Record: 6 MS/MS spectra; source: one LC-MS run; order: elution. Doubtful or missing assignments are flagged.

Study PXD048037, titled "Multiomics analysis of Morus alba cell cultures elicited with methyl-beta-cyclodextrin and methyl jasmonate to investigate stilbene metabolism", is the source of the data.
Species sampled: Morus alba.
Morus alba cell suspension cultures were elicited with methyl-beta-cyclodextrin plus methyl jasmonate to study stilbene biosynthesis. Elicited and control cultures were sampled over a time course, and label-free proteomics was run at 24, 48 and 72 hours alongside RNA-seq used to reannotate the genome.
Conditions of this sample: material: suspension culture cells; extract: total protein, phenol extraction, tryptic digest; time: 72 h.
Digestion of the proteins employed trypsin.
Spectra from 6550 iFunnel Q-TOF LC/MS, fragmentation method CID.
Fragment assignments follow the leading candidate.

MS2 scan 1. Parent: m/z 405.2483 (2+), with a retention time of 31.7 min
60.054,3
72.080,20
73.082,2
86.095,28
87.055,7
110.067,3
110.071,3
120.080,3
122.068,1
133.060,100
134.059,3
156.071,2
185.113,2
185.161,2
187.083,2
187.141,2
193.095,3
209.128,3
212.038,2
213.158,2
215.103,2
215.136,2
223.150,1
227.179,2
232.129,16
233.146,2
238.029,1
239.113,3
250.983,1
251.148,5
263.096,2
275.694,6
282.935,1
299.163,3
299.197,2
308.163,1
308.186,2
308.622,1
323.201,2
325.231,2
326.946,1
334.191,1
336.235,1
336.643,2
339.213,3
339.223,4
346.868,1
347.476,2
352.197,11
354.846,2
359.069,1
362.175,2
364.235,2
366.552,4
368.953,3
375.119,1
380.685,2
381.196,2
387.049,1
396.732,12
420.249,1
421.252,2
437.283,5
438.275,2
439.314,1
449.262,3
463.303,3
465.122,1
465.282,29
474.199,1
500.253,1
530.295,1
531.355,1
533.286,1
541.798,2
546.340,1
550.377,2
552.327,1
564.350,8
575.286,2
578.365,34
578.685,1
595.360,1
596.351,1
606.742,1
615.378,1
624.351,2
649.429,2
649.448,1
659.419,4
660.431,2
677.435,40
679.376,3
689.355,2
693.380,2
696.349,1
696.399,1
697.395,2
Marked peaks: {"133.060": "y1 +N", "232.129": "y2 +V", "595.360": "y5 +HLI", "696.399": "y6 +T", "215.136": "b2 +IT", "352.197": "b3 +H", "465.282": "b4 +L", "233.146": "b4 2+", "578.365": "b5 +I", "677.435": "b6 +V", "339.223": "b6 2+", "215.103": "y2-NH3", "679.376": "y6-NH3", "334.191": "b3-H2O", "659.419": "b6-H2O", "187.141": "a2", "437.283": "a4", "396.732": "precursor-NH3 2+", "213.158": "int(IV)", "239.113": "int(TH)", "251.148": "int(HL)", "364.235": "int(HLI)", "463.303": "int(HLIV)", "72.080": "imm. V", "86.095": "imm. L/I", "87.055": "imm. N", "110.071": "imm. H", "73.082": "imm. V isotope"}
Peptide: ITHLIVN
How sure: 45%
Other possibilities: ITHIIVN - 45%
Neutral mass: 808.482 Da

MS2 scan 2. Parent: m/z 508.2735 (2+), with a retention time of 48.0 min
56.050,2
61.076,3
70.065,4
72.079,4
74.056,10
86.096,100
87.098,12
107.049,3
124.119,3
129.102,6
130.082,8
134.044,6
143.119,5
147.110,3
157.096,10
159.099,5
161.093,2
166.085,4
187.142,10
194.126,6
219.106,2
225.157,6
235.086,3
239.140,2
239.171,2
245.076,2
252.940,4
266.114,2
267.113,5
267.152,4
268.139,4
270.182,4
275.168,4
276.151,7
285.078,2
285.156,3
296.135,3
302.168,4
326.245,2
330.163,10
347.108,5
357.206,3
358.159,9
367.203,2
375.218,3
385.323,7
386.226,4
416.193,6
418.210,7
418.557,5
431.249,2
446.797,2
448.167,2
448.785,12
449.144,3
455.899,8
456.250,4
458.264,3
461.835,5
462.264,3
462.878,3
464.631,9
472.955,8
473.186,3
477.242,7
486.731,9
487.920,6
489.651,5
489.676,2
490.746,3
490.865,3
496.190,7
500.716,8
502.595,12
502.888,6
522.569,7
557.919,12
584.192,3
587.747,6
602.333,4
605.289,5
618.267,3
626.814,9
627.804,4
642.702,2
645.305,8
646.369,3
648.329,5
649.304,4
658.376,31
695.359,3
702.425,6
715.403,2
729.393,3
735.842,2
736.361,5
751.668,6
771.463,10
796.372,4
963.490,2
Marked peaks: no assignments
Peptide: no reliable match
Neutral mass: 1014.532 Da

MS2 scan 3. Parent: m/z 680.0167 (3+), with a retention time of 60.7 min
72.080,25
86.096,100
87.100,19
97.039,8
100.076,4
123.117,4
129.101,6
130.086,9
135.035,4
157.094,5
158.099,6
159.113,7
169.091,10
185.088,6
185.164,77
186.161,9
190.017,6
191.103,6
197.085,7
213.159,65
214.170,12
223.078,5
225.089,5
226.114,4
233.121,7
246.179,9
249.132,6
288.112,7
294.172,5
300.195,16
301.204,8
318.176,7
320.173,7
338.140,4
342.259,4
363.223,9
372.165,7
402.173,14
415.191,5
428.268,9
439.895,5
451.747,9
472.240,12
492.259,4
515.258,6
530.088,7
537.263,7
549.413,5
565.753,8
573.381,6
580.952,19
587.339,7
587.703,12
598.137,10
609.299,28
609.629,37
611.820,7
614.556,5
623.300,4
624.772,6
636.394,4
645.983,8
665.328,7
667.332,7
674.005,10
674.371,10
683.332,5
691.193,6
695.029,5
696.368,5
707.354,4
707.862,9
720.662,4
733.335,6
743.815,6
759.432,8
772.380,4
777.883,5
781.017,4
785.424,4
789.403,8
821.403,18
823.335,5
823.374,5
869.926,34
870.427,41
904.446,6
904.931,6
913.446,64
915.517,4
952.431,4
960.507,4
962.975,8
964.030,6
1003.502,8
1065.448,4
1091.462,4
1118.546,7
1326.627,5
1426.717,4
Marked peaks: {"246.179": "y2 +VK", "674.371": "y7", "789.403": "y8 +D", "451.747": "y9 2+ +I", "1326.627": "y13", "777.883": "y15 2+ +EV", "821.403": "y16 2+ +S", "869.926": "y17 2+ +P", "913.446": "y18 2+ +S", "609.299": "y18 3+", "962.975": "y19 2+ +V", "213.159": "b2 +LV", "300.195": "b3 +S", "129.101": "y1-H2O", "130.086": "y1-NH3", "772.380": "y8-NH3", "904.446": "y18-H2O 2+", "904.931": "y18-NH3 2+", "1118.546": "b11-H2O", "185.164": "a2", "674.005": "precursor-H2O 3+", "72.080": "imm. V", "86.096": "imm. L/I", "87.100": "imm. L/I isotope", "609.629": "y18 3+ isotope", "870.427": "y17 2+ isotope"}
Peptide: LVSPSEVSVDTIDGGNTVVK with a sodium ion in place of a proton (+21.982 Da) (unlocalised)
How sure: 90%
Neutral mass: 2037.028 Da

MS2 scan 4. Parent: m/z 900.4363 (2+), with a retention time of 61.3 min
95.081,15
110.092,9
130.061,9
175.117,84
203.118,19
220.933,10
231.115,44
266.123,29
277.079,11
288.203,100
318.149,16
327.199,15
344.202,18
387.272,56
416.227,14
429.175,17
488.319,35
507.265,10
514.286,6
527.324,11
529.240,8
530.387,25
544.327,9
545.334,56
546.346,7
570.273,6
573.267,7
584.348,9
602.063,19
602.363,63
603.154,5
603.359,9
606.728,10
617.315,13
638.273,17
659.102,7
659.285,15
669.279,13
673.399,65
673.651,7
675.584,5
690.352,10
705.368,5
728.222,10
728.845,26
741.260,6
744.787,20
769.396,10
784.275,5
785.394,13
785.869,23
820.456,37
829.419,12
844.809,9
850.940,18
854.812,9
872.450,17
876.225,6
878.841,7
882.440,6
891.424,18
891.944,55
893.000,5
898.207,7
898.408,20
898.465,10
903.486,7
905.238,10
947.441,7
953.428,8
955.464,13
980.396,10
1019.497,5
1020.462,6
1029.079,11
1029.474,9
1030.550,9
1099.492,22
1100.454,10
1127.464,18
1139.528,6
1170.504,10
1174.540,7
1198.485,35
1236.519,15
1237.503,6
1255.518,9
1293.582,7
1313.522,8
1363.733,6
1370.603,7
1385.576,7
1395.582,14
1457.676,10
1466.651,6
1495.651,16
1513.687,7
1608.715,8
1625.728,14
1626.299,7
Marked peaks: {"175.117": "y1 +R", "288.203": "y2 +L", "387.272": "y3 +V", "488.319": "y4 +T", "545.334": "y5 +G", "602.363": "y6 +G", "673.399": "y7 +A", "820.456": "y8 +F", "1293.582": "y12", "728.845": "y13 2+ +Y", "231.115": "b2 +VM", "344.202": "b3 +L", "507.265": "b4 +Y", "980.396": "b8", "1127.464": "b9 +F", "1198.485": "b10 +A", "1255.518": "b11 +G", "1625.728": "b15", "527.324": "y5-H2O", "584.348": "y6-H2O", "1139.528": "y11-NH3", "1237.503": "b11-H2O", "1395.582": "b13-H2O", "1495.651": "b14-NH3", "1608.715": "b15-NH3", "203.118": "a2", "1170.504": "a10", "891.424": "precursor-H2O 2+", "266.123": "int(HQ)"}
Peptide: VMLYHQGC[+47.9847]FAGGTVLR
How sure: 85%
Other possibilities: another sequence or form - 15%
Theoretical neutral mass: 1798.8495 Da; Error: +4.8 ppm; Neutral mass: 1798.858 Da

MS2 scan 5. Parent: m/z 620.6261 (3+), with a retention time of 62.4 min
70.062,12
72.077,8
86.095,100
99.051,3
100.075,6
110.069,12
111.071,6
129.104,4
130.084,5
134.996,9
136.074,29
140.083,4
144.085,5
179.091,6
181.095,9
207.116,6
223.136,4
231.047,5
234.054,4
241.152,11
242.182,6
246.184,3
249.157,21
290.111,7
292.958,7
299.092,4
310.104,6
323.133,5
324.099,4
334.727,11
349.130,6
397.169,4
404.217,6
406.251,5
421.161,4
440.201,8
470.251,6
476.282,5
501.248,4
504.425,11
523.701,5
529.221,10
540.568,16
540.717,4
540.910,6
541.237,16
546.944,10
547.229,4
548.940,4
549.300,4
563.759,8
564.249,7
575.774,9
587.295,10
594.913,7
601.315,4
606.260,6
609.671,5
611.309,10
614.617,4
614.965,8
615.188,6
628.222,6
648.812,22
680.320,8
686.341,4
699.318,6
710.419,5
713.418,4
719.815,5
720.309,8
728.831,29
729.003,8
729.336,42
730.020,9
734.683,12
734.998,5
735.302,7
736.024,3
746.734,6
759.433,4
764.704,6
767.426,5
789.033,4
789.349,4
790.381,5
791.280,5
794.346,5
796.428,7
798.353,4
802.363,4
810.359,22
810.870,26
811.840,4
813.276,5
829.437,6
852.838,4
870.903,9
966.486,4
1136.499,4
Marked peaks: {"246.184": "y2 +VK", "829.437": "y7", "966.486": "y8 +H", "563.759": "y9 2+ +C[+57.0215]", "648.812": "y11 2+ +GI", "728.831": "y12 2+ +C[+57.0215]", "810.359": "y13 2+ +Y", "241.152": "b2 +[+27.9949]-VL", "404.217": "b3 +Y", "564.249": "b4 +C[+57.0215]", "129.104": "y1-H2O", "130.084": "y1-NH3", "611.309": "y10-H2O 2+", "719.815": "y12-H2O 2+", "720.309": "y12-NH3 2+", "100.075": "a1", "614.617": "precursor-H2O 3+", "86.095": "imm. L/I", "110.069": "imm. H", "136.074": "imm. Y", "729.336": "y12 2+ isotope"}
Peptide: [+27.9949]-VLYC[+57.0215]GIC[+57.0215]HSDLHMVK
How sure: 85%
Other possibilities: another sequence or form - 15%
Theoretical neutral mass: 1858.8528 Da; Error: +2.0 ppm; Neutral mass: 1858.856 Da

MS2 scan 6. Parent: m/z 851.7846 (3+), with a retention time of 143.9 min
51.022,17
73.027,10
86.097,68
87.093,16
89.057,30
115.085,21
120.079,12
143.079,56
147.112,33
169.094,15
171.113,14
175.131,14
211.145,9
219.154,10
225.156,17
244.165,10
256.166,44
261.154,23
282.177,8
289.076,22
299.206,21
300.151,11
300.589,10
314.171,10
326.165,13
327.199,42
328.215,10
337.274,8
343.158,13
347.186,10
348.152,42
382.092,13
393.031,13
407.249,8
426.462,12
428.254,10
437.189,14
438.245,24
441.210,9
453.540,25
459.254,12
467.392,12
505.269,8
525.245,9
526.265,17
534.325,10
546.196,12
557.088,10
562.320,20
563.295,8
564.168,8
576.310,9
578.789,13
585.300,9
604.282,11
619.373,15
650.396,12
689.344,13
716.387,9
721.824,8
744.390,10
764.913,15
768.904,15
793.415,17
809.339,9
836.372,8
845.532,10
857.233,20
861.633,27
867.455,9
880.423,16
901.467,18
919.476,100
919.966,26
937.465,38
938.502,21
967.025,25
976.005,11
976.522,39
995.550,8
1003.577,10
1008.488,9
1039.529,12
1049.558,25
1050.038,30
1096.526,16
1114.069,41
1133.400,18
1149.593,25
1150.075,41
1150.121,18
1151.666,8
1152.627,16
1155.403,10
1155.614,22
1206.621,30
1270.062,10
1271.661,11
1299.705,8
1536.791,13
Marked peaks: no assignments
Peptide: unassigned
Neutral mass: 2552.332 Da